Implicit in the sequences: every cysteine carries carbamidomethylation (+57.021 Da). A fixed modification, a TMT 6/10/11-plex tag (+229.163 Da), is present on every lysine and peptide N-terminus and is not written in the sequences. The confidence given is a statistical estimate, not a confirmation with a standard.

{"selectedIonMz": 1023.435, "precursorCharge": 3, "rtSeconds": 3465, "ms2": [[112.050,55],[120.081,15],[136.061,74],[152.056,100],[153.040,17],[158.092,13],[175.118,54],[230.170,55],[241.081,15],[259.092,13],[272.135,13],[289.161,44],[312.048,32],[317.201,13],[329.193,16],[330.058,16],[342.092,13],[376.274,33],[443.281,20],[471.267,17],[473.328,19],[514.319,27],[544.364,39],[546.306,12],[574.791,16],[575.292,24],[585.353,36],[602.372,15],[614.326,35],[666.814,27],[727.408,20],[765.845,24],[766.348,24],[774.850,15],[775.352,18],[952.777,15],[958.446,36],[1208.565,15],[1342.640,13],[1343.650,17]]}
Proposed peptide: SQTTTERDS(ph)DT(ph)DVEEEELPVENR (0.55); alternatively SQTT(ph)TERDSDT(ph)DVEEEELPVENR (0.15); alternatively SQTTT(ph)ERDSDT(ph)DVEEEELPVENR (0.10)
Protein match: Mediator of DNA damage checkpoint protein 1 (MDC1, Q14676) | Taxon: Homo sapiens
Ion assignments under the best match:
y1-NH3: 158.092
y1: 175.118
whole tag: 230.170
y2-NH3: 272.135
y2: 289.161
b1: 317.201
b3: 546.306
b8++: 574.791
y5: 614.326
b10-H3PO4++: 666.814
y6: 727.408
y11: 1342.640
y11 isotope: 1343.650

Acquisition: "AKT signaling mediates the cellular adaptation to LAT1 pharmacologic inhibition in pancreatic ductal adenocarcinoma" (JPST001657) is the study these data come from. Species sampled: Homo sapiens. Cleavage enzyme: trypsin. The data come from Q Exactive.